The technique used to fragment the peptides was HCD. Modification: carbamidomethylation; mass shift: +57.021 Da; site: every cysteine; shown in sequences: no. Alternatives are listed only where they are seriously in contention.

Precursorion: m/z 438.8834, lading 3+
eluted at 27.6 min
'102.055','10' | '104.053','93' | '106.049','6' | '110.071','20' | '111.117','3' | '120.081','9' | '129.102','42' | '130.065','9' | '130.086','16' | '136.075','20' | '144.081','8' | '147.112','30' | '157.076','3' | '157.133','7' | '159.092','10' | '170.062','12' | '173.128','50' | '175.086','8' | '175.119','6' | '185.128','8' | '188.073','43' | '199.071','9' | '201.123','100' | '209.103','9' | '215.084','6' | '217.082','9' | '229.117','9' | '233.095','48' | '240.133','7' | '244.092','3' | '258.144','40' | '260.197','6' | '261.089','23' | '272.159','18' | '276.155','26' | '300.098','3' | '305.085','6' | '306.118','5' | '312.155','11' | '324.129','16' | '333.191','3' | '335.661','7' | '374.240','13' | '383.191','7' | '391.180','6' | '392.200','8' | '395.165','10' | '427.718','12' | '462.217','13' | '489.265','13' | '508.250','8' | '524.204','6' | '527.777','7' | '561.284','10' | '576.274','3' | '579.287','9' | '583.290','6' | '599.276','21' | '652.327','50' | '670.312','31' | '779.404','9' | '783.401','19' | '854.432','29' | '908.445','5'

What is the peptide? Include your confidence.
#1 MESLALAHADEK: very strong

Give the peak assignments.
102.055 → immonium E
104.053 → immonium M
110.071 → immonium H
129.102 → y1-H2O
130.065 → y2-NH3 2+
130.086 → y1-NH3
147.112 → y1
157.133 → internal LA-CO
173.128 → internal SL-CO
185.128 → internal LA
199.071 → internal ES-H2O
201.123 → internal SL
209.103 → internal AH
217.082 → internal ES
233.095 → a2
258.144 → y2-H2O
261.089 → b2
272.159 → internal SLA
276.155 → y2
324.129 → internal HAD
335.661 → y6 2+
383.191 → y7-H2O 2+
391.180 → y3
392.200 → y7 2+
395.165 → internal AHAD
427.718 → y8 2+
462.217 → y4
527.777 → y10 2+
583.290 → y11-H2O 2+
599.276 → y5
670.312 → y6
783.401 → y7
854.432 → y8

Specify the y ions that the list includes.
y1, y2, y3, y4, y5, y6, y7, y8 and y10.

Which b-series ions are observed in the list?
b2.